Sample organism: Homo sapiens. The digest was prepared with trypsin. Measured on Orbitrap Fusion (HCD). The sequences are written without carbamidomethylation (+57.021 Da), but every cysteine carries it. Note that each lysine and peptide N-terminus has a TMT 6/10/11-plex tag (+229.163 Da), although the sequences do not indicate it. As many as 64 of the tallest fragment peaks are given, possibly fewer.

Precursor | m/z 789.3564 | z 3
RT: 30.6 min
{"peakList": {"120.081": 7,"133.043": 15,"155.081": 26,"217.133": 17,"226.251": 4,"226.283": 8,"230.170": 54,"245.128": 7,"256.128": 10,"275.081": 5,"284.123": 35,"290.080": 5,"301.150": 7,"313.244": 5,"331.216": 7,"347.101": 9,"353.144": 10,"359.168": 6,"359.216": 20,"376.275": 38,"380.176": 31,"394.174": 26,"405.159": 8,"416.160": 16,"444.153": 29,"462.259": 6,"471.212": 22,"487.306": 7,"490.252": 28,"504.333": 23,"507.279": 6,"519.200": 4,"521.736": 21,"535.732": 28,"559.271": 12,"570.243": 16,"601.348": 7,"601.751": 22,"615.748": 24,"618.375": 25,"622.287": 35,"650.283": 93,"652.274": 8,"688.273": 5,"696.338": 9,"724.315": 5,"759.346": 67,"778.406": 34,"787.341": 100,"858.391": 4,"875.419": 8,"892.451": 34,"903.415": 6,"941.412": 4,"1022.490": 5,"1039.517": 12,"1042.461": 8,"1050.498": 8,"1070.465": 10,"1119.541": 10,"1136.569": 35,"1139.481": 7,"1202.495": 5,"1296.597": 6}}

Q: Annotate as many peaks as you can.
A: 120.081 [imm F] | 133.043 [imm C(cam)] | 155.081 [int(PG)] | 217.133 [int(PF-CO)] | 230.170 [whole tag] | 245.128 [int(PF)] | 275.081 [int(NC)] | 284.123 [int(PGE)] | 290.080 [int(EC)] | 331.216 [a1] | 347.101 [int(GEC)] | 359.168 [int(PFN)] | 359.216 [b1] | 376.275 [y1] | 394.174 [b4²⁺] | 405.159 [int(CPF)] | 444.153 [int(PGEC)] | 462.259 [a2] | 471.212 [b6²⁺] | 487.306 [y2-NH3] | 490.252 [b2] | 504.333 [y2] | 519.200 [int(CPFN)] | 535.732 [b7²⁺] | 601.348 [y3-NH3] | 615.748 [b8²⁺] | 618.375 [y3] | 622.287 [a3] | 650.283 [b3] | 688.273 [int(PGECPF)] | 759.346 [a4] | 778.406 [y4] | 787.341 [b4] | 875.419 [y5-NH3] | 892.451 [y5] | 941.412 [b6] | 1022.490 [y6-NH3] | 1039.517 [y6] | 1042.461 [a7] | 1070.465 [b7] | 1119.541 [y7-NH3] | 1136.569 [y7] | 1296.597 [y8]

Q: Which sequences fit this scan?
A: EMCHPGECPFNCNQK, 99%

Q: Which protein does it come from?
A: NF-X1-type zinc finger protein NFXL1 (NFXL1, Q6ZNB6), residues 781 to 795.

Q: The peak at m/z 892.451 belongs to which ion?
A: The signal at m/z 892.451 is annotated y5: the last 5 residues (NCNQK), charge 1+.

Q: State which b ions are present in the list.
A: b1, b2, b3, b4, b6, b7 and b8.